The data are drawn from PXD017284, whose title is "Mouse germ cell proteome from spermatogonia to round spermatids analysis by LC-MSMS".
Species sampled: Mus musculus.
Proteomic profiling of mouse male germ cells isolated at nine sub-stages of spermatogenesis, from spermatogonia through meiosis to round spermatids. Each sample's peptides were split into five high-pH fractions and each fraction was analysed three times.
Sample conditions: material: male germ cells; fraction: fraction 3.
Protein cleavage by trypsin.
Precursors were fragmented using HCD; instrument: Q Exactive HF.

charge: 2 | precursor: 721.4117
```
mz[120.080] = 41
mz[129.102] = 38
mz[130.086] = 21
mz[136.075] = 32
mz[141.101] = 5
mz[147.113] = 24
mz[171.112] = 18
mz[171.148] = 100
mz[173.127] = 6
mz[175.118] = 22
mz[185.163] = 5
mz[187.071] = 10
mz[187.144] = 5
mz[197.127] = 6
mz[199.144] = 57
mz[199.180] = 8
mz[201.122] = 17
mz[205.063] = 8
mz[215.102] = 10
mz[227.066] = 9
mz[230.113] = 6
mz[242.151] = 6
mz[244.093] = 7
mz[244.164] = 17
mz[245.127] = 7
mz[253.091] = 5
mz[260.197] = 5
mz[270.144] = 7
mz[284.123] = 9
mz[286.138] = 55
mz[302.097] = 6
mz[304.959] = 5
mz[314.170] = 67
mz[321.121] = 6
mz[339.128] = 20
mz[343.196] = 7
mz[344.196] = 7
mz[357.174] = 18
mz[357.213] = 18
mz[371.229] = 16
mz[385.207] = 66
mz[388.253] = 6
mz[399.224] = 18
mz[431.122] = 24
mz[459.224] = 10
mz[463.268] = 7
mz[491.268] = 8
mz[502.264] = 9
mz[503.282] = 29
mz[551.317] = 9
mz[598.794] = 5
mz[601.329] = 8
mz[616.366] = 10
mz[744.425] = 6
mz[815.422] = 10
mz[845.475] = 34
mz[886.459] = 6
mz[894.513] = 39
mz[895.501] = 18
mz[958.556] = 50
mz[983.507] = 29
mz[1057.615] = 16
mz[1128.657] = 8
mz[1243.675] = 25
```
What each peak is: 129.102 is y1-18; 130.086 is y1-17; 147.113 is y1; 171.112 is int(AV); 171.148 is a2; 187.071 is int(N(+0.98)A); 199.144 is b2; 215.102 is int(VN(+0.98)); 230.113 is int(TQ); 242.151 is int(QI); 244.093 is int(DQ); 260.197 is y2; 286.138 is int(VN(+0.98)A); 314.170 is b3; 343.196 is int(LTQ); 357.174 is int(QID); 357.213 is a4; 371.229 is y3-17; 385.207 is b4; 388.253 is y3; 399.224 is int(N(+0.98)AVL); 503.282 is y4; 616.366 is y5; 744.425 is y6; 845.475 is y7; 958.556 is y8; 1057.615 is y9; 1128.657 is y10; 1243.675 is y11
Suggested sequence: VVN(+0.98)AVLTQIDQIK
ID confidence: high, 99%
Other possibilities: none found
Modified residues: deamidation on N3
Molecular formula: C64H112N16O21
Bonds covered: 11 of 12
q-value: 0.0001
Protein: Pachytene checkpoint protein 2 homolog (Trip13, Q3UA06)
Organism: Mus musculus
Observed mass: 1440.809 Da
Order not shown by the fragments: none